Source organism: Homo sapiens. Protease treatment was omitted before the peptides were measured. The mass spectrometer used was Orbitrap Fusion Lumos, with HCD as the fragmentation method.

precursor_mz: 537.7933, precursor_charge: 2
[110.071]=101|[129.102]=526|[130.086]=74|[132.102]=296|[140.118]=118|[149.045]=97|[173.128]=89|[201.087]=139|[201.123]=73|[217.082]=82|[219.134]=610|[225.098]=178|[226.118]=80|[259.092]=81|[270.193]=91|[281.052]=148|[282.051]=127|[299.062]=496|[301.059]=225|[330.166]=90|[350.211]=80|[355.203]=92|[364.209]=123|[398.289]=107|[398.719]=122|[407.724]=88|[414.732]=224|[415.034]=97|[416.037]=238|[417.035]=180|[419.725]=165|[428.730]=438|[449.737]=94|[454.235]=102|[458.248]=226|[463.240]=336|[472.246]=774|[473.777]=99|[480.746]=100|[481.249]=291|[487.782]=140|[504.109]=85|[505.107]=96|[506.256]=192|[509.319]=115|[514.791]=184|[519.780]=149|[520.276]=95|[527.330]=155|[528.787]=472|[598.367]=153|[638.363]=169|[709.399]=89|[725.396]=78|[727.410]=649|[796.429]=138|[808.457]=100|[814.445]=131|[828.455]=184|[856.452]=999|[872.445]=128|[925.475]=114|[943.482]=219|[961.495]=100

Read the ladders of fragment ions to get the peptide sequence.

The precursor has m/z 537.7933 and charge 2+, which gives a neutral mass of 1073.572 Da.

b series, read from the N-terminus, starting from a proton (1.007):
b2 270.193: +269.186 = a gap, perhaps L/I + R
b3 398.289: +128.096 = K
b4 527.330: +129.041 = E
b5 598.367: +71.037 = A
b6 727.410: +129.043 = E
b7 856.452: +129.042 = E
b8 943.482: +87.030 = S
Subtract the last b ion from the whole peptide (MH+, less water): 113.09 = L/I

These steps get as far as (269.186 Da)KEAEESL, leaving the gaps open. L = Leu or Ile.

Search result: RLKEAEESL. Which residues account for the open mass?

269.186 Da is RL, whose residues add up to 269.185.
Its calculated mass is 1073.572 Da, and the precursor gives 1073.572.

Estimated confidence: strong, 95%
Identified fragments:
m/z 132.10: y1
m/z 219.13: y2
m/z 270.19: b2
m/z 398.29: b3
m/z 527.33: b4
m/z 598.37: b5
m/z 727.41: b6
m/z 364.21: b6^2
m/z 856.45: b7
m/z 428.73: b7^2
m/z 943.48: b8
m/z 472.25: b8^2
m/z 201.12: y2-H2O
m/z 330.17: y3-H2O
m/z 509.32: b4-H2O
m/z 709.40: b6-H2O
m/z 355.20: b6-H2O^2
m/z 419.73: b7-H2O^2
m/z 925.48: b8-H2O
m/z 463.24: b8-H2O^2
m/z 828.46: a7
m/z 528.79: parent-H2O^2
m/z 201.09: int EA
m/z 217.08: int ES
m/z 259.09: int EE